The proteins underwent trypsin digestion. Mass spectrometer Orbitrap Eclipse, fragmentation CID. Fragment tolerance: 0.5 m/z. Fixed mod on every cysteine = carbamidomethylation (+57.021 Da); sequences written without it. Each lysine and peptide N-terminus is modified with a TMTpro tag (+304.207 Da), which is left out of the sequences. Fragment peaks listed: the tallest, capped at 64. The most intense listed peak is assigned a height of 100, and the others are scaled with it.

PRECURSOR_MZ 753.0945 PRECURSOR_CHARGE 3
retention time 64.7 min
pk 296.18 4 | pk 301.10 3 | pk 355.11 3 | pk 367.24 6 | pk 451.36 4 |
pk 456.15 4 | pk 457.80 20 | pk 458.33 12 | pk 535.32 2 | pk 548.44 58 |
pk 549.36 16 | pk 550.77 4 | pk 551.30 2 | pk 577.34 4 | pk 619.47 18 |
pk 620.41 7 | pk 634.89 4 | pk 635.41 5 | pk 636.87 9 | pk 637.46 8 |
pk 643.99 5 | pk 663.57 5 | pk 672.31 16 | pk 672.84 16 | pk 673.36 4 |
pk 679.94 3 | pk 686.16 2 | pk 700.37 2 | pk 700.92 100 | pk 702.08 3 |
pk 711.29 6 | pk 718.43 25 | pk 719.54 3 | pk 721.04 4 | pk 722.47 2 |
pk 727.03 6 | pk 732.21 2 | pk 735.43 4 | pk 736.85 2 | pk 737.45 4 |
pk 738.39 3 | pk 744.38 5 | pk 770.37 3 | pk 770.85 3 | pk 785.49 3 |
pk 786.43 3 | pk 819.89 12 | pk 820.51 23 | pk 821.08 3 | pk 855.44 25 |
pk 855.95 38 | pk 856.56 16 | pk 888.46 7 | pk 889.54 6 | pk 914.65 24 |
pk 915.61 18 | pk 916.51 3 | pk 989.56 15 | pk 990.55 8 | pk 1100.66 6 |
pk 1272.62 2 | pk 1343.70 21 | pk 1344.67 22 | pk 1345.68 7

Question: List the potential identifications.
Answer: GGGTPDVTPDAAPVVAPK - 99%

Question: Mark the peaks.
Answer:
451.36,y1
548.44,y2
619.47,y3
718.43,y4
914.65,y6
457.80,y6^2
634.89,y10^2
577.34,b4
888.46,b7
989.56,b8
1272.62,b11
636.87,b11^2
1343.70,b12
672.31,b12^2
721.04,b13^2
819.89,b15^2
855.95,b16^2
458.33,b3-18
549.36,y2 iso1
620.41,y3 iso1
719.54,y4 iso1
915.61,y6 iso1
990.55,b8 iso1

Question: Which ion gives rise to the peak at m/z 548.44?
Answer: At m/z 548.44: y2, corresponding to the last 2 residues (PK), charge 1+.

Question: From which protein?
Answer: Putative secreted protein (KY5_7364, A0A291QLE7), residues 126 to 143.

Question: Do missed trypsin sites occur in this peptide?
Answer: No missed sites.

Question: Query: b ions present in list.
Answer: b4, b7, b8, b11, b12, b13, b15 and b16.